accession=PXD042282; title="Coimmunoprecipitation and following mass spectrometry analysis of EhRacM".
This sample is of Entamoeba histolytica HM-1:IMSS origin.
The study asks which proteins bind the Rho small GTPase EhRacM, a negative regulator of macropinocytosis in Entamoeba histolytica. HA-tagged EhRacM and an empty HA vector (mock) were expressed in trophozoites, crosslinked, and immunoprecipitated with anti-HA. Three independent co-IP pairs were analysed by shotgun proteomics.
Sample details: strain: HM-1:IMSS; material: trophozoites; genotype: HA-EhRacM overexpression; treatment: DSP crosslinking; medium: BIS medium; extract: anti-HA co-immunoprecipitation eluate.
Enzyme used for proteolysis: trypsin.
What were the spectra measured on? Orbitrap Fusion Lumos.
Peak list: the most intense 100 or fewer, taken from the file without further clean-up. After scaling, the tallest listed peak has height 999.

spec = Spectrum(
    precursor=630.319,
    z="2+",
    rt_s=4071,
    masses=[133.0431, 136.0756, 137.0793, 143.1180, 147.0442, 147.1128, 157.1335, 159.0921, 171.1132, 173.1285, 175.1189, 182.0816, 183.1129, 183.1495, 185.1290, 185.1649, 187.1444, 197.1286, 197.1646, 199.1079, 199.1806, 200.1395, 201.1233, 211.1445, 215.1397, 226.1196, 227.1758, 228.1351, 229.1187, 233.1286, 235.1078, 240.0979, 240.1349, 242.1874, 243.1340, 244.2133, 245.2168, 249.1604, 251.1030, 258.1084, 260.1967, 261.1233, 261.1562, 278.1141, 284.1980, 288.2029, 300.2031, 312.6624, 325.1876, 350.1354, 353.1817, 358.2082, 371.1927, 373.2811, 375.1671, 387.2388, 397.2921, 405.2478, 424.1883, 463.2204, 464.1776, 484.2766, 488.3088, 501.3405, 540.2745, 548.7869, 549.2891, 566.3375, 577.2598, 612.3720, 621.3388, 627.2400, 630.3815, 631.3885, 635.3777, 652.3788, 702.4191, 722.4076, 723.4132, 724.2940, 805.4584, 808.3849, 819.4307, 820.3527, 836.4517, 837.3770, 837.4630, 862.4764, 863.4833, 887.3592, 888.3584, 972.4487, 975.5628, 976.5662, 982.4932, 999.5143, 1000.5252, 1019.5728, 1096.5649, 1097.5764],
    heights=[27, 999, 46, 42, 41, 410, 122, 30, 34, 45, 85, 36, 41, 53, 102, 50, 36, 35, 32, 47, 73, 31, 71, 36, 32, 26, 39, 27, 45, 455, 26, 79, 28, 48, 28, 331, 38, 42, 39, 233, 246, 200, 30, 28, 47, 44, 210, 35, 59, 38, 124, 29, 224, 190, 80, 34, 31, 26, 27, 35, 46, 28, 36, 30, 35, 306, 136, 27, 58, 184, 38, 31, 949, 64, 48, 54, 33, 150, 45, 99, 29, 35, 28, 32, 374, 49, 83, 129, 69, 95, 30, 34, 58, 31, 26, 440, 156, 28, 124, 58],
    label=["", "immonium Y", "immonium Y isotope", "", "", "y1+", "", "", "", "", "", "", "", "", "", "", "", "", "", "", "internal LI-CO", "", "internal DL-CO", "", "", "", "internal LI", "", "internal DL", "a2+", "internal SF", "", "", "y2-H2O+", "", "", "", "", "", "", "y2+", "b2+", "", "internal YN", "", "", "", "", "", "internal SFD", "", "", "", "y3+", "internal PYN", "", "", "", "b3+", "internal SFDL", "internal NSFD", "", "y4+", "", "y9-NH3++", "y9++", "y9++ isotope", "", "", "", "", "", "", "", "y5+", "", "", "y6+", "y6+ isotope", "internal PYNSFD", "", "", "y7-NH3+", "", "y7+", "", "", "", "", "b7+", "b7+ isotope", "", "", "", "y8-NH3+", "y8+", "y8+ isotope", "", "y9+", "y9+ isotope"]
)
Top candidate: YPYNSFDLIK
Match confidence: near certain
Modified residues: none; Molecular formula: C61H86N12O17; Theoretical neutral mass: 1258.6234 Da; Cleavages seen: 9 of 9; Species: Entamoeba histolytica; Residues the ladder does not order: none